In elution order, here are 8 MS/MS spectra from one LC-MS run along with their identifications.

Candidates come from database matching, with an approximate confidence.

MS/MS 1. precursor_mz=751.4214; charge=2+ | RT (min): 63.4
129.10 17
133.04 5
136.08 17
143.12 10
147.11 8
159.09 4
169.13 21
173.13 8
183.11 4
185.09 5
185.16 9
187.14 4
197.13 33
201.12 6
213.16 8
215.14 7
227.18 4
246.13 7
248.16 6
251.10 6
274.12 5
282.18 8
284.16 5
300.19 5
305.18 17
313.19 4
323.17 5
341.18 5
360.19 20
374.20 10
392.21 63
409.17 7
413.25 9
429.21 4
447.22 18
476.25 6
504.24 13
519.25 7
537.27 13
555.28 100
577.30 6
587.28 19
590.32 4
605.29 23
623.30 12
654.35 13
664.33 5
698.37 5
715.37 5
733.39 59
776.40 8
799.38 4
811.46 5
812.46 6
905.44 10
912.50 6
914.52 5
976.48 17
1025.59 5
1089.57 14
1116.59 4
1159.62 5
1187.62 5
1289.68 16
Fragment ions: 590.32 y5, 776.40 y6 +W, 905.44 y7 +E, 976.48 y8 +A, 1089.57 y9 +L, 1289.68 y11 +SI, 213.16 b2 +IV, 300.19 b3 +S, 282.18 b3-H2O, 185.16 a2, 159.09 immonium W
Proposed sequence: IVSILAEWSTLNR, 0.90
Mass error: -1.2 ppm
Bond coverage: 7 of 12

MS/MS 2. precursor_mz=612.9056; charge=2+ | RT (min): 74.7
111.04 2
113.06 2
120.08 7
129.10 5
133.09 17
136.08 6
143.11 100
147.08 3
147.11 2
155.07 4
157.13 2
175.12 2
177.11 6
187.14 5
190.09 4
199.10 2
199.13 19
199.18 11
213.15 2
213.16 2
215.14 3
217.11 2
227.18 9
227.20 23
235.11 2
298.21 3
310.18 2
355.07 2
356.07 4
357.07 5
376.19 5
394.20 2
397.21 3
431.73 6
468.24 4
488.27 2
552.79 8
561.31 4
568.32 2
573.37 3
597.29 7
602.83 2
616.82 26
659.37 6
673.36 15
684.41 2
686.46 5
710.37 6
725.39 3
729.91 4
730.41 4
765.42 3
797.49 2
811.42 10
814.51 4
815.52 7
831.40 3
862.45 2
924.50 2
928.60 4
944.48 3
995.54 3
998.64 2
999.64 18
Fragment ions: 175.12 y1 +R, 573.37 y5, 686.46 y6 +L, 814.51 y7 +Q, 998.64 y9 +AL, 227.18 b2 +LI, 298.21 b3 +A, 797.49 y7-NH3, 199.18 a2
Proposed sequence: LIALQLLLATR, 0.90
Mass error: +0.1 ppm
Bond coverage: 6 of 10

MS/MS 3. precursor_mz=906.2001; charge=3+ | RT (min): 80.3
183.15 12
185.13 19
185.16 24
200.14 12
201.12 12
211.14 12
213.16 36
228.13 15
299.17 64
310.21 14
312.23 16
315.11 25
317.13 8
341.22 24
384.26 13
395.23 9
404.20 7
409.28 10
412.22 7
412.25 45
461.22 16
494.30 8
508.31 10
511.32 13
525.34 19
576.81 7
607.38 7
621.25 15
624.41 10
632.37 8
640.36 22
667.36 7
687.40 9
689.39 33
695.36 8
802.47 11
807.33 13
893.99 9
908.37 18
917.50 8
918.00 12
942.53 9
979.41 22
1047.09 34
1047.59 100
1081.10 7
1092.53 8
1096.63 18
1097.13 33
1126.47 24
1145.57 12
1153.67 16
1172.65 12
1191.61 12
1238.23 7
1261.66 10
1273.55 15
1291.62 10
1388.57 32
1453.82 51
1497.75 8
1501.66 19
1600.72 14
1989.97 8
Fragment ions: 1172.65 y10, 1453.82 y13 +PAI, 1047.09 y19 2+, 1096.63 y20 2+ +V, 185.13 b2 +AL, 299.17 b3 +N, 412.25 b4 +L, 525.34 b5 +I, 624.41 b6 +V, 395.23 b4-NH3, 508.31 b5-NH3, 607.38 b6-NH3, 384.26 a4, 310.21 internal IVP, 341.22 internal LNL, 409.28 internal VPIV, 640.36 internal PIVSDK, 1097.13 y20 2+ iso1
Proposed sequence: ALNLIVPIVSDKPAIMLELHAAFLK, 0.90
Mass error: +0.9 ppm
Bond coverage: 7 of 24
Looks chimeric with: LVVLDFFATWC(+57.02)GPC(+57.02)K/2 at m/z 906.94, with 213.16 b2, 312.23 b3, 404.20 y3, 461.22 y4, 621.25 y5, 687.40 b6, 807.33 y6, 908.37 y7, 979.41 y8, 1126.47 y9, 1273.55 y10, 1388.57 y11, 1501.66 y12, 1600.72 y13

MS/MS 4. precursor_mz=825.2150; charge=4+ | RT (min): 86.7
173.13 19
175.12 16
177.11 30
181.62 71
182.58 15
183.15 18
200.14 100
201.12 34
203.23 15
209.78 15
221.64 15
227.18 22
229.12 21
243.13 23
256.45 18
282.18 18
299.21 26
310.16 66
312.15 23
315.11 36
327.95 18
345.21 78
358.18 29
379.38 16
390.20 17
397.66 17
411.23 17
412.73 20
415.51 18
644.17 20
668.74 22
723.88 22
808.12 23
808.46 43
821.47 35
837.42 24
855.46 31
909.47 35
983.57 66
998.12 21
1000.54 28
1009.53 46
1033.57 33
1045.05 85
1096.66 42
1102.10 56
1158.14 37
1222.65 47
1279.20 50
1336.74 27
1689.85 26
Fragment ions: 345.21 y3 +PTK, 855.46 y7, 1689.85 y14, 909.47 y15 2+ +K, 1009.53 y17 2+ +TV, 1045.05 y18 2+ +A, 1222.65 y21 2+ +ELI, 1279.20 y22 2+ +L, 1000.54 y26 3+, 1033.57 y27 3+ +V, 200.14 b2 +AK, 299.21 b3 +V, 983.57 b9, 1096.66 b10 +L, 1158.14 b21 2+, 282.18 b3-NH3, 411.23 b4-NH3, 173.13 internal TV-CO, 201.12 internal TV, 227.18 internal IL, 229.12 internal VE, 243.13 internal LE
Proposed sequence: AKVETVILELIATVKQTNSEFKFSYLPTK, 0.90
Mass error: +1.1 ppm
Bond coverage: 13 of 28

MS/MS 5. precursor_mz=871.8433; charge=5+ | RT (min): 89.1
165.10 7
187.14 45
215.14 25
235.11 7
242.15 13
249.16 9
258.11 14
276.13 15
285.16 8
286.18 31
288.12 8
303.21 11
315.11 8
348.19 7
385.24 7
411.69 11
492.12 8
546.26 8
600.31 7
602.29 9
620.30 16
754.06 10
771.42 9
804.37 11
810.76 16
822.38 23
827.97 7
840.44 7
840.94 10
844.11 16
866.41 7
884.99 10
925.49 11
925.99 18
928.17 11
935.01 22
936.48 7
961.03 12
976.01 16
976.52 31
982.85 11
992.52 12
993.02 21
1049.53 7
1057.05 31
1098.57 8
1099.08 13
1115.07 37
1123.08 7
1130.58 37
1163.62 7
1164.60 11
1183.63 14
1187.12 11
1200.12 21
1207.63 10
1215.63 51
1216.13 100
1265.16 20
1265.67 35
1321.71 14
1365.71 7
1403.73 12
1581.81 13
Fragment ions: 935.01 y16 2+, 992.52 y17 2+ +D, 1057.05 y18 2+ +E, 1130.58 y19 2+ +F, 754.06 y19 3+, 1187.12 y20 2+ +L, 1215.63 y21 2+ +G, 810.76 y21 3+, 1265.16 y22 2+ +V, 1321.71 y23 2+ +L, 276.13 b2 +FQ, 620.30 b6, 822.38 b8 +MA, 1098.57 y19-CH4SO 2+, 1183.63 y21-CH4SO 2+, 602.29 b6-H2O, 804.37 b8-H2O, 288.12 internal EAS, 348.19 internal AYL, 993.02 y17 2+ iso1, 1099.08 y19-CH4SO 2+ iso1, 1216.13 y21 2+ iso1, 1265.67 y22 2+ iso1
Proposed sequence: FQSSAVMALQEASEAYLVGLFEDTNLC(+57.02)AIHAKRVTIM(+15.99)PK, 0.90
Mass error: +0.0 ppm
Bond coverage: 11 of 38
Looks chimeric with: TIAVNYTGLVNTTTAILDFWDKR/3 at m/z 871.46, with 215.14 b2, 286.18 b3, 303.21 y2, 385.24 b4, 1163.62 y9, 1365.71 y11

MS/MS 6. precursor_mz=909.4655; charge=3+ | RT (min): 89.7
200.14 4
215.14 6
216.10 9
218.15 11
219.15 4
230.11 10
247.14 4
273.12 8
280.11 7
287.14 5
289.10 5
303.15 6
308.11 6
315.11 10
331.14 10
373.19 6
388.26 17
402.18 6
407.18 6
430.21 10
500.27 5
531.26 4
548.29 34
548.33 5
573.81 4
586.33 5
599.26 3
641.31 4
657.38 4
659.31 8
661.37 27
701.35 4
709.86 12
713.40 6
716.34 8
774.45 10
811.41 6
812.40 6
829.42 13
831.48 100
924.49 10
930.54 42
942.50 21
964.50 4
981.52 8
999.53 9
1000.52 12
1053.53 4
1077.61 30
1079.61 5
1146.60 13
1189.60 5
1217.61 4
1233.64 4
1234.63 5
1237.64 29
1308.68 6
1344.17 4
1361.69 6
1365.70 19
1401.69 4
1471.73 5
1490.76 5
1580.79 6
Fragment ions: 218.15 y2 +AK, 388.26 y4 +GL, 548.29 y5 +C(+57.02), 661.37 y6 +I, 774.45 y7 +L, 831.48 y8 +G, 930.54 y9 +V, 1077.61 y10 +F, 1237.64 y11 +C(+57.02), 1308.68 y12 +A, 1365.70 y13 +G, 1580.79 y15 +SQ, 230.11 b2 +TQ, 287.14 b3 +G, 531.26 b5 +PF, 659.31 b6 +Q, 716.34 b7 +G, 829.42 b8 +L, 942.50 b9 +L, 999.53 b10 +G, 1146.60 b11 +F, 1233.64 b12 +S, 1361.69 b13 +Q, 200.14 y2-H2O, 641.31 b6-H2O, 811.41 b8-H2O, 924.49 b9-H2O, 981.52 b10-H2O, 1471.73 b15-H2O, 216.10 internal SQ, 219.15 internal FV-CO, 247.14 internal FV, 273.12 internal SQG, 280.11 internal C(+57.02)F-CO, 289.10 internal GAC(+57.02), 308.11 internal C(+57.02)F, 331.14 internal IC(+57.02)G, 373.19 internal PFQ, 402.18 internal C(+57.02)GLA, 407.18 internal C(+57.02)FV, 430.21 internal QGPF, 1234.63 b12 iso1
Proposed sequence: TQGPFQGLLGFSQGAC(+57.02)FVGLIC(+57.02)GLAK, 0.99
Mass error: +1.0 ppm
Bond coverage: 21 of 25

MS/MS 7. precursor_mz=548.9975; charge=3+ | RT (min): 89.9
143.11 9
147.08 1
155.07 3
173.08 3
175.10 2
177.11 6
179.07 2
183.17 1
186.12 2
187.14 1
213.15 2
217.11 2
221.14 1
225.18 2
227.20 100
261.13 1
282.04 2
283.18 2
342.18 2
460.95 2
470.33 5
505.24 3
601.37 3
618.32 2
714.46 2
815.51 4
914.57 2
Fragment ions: 187.14 y3 2+ +ILK, 470.33 y4 +P, 601.37 y5 +M, 714.46 y6 +L, 815.51 y7 +T, 914.57 y8 +V, 342.18 b3 +NVQ, 505.24 b4 +Y, 618.32 b5 +I, 186.12 a2
Proposed sequence: NVQYILVTLMPILK, 0.99
Mass error: +1.4 ppm
Bond coverage: 9 of 13

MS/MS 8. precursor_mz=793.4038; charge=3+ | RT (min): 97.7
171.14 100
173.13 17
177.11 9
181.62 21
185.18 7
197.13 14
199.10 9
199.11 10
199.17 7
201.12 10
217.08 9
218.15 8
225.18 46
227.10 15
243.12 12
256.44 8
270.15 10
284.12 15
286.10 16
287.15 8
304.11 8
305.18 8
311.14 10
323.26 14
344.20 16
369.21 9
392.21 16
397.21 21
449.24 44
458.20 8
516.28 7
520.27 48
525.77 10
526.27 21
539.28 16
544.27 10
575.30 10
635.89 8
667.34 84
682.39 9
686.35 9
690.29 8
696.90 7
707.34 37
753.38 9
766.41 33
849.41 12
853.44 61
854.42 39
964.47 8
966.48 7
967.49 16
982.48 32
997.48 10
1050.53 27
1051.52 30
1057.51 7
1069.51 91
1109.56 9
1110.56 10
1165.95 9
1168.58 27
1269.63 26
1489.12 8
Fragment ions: 218.15 y2 +AK, 305.18 y3 +S, 392.21 y4 +S, 449.24 y5 +G, 520.27 y6 +A, 667.34 y7 +F, 766.41 y8 +V, 853.44 y9 +S, 982.48 y10 +E, 1069.51 y11 +S, 1168.58 y12 +V, 1269.63 y13 +T, 539.28 b6, 686.35 b7 +F, 849.41 b8 +Y, 1109.56 b10 +FL, 201.12 y2-NH3, 964.47 y10-H2O, 199.11 internal PE-CO, 217.08 internal SE, 227.10 internal PE, 284.12 internal PEG, 286.10 internal SES-H2O, 304.11 internal SES, 311.14 internal FY, 397.21 internal PEGI, 458.20 internal FYF, 544.27 internal PEGIF, 707.34 internal PEGIFY, 1110.56 b10 iso1
Proposed sequence: AAPEGIFYFLTVSESVFAGSSAK, 0.99
Mass error: +2.3 ppm
Bond coverage: 15 of 22

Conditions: This sample is of Drosophila melanogaster origin. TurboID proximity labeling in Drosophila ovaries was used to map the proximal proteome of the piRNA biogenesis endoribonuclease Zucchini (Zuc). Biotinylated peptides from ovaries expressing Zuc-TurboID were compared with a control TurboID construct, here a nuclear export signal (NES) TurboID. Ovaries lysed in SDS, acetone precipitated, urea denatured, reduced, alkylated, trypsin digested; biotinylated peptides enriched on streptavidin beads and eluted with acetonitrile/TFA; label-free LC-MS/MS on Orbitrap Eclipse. Sample details: material: ovary; extract: streptavidin-enriched biotinylated peptides. Digestion: trypsin. Spectra were acquired by HCD fragmentation; the instrument was Orbitrap Eclipse.